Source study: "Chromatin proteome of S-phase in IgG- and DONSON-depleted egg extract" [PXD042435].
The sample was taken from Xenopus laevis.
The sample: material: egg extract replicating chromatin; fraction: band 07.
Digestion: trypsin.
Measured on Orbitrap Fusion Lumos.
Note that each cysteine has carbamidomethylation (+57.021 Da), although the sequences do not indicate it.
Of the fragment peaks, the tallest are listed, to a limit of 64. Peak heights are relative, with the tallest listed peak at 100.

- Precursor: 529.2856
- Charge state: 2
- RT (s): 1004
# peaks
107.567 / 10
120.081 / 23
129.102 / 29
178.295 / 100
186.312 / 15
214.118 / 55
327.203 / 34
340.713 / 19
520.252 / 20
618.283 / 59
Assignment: VNLIAENER - 0.90
PTMs: none | Elemental formula: C44H76N14O16 | Error: +0.3 ppm | Share of listed intensity explained: 41% | Backbone bonds with an ion: 3 of 8 | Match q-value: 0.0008 | Residues the ladder does not order: V1-N2, A5-R9
Labelled peaks: 618.283 [y5] | 214.118 [b2] | 327.203 [b3]